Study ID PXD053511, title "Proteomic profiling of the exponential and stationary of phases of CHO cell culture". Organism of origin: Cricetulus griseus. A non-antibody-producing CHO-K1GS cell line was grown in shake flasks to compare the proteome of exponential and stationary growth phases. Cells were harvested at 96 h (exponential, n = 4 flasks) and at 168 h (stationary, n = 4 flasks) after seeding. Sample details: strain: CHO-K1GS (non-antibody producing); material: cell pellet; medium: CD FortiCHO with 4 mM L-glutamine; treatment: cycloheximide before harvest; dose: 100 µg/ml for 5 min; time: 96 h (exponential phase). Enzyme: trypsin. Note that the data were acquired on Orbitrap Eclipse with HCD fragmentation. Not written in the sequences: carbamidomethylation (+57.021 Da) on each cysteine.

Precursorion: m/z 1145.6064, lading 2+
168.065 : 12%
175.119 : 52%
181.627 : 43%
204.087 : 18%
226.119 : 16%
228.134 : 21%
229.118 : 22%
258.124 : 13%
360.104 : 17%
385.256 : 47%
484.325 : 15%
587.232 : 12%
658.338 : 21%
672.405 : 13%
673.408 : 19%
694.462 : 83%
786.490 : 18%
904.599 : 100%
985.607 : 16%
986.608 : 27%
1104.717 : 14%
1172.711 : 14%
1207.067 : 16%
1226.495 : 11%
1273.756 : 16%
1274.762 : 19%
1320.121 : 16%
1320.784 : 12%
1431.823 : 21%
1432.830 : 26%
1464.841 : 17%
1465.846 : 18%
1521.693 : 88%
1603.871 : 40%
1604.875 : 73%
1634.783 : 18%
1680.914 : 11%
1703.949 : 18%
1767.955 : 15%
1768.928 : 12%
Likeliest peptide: VEFFSSEGSDTSIPIPIVPLR, 0.99
Elemental formula: C105H164N24O33; Error: +3.9 ppm; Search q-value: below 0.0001; Protein: Hexosyltransferase (Chsy1, A0A8C2MTR7); Residues: 116-136; Taxon: Cricetulus griseus; Measured neutral mass: 2289.198 Da
Explained peaks: 904.599 (y8+) | 694.462 (y6+) | 175.119 (y1+) | 385.256 (y3+) | 229.118 (b2+) | 1465.846 (y14+ iso1) | 1464.841 (y14+) | 1767.955 (y17+) | 484.325 (y4+) | 1104.717 (y10+) | 1320.784 (y12+) | 1680.914 (y16+)